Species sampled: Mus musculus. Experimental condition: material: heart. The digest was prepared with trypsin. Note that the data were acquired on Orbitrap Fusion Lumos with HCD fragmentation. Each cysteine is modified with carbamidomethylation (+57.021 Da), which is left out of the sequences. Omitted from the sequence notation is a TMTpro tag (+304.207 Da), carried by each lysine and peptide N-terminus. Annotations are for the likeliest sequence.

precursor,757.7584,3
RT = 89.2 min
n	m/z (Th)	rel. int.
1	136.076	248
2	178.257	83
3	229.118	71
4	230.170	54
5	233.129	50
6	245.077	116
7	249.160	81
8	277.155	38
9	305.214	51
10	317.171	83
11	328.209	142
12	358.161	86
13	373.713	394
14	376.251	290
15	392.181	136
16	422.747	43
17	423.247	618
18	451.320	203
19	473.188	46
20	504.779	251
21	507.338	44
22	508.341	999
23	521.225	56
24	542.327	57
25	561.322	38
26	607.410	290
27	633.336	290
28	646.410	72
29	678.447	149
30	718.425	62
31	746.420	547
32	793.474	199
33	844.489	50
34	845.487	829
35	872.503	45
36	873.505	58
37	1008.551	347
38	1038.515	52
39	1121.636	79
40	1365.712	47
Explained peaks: imm(Y) at 136.076, internal ID at 229.118, internal DE at 245.077, internal YI-CO at 249.160, internal YI at 277.155, whole tag at 305.214, internal IDE at 358.161, b1 at 376.251, internal YID at 392.181, y1 at 451.320, internal DEID at 473.188, y2 at 508.341, internal YIDE at 521.225, y3 at 607.410, b3 at 633.336, y4 at 678.447, a4 at 718.425, b4 at 746.420, y5 at 793.474, b5 at 845.487, b6 at 1008.551, b7 at 1121.636, b9 at 1365.712
Peptide matches:
  APCIVYIDEIDAVGK, 99%
Mods: only the fixed ones
Calculated monoisotopic mass: 2270.2478 Da
Share of listed intensity explained: 71%
Bonds covered: 12 of 14
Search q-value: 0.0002
Taxon: Mus musculus
Observed mass: 2270.253 Da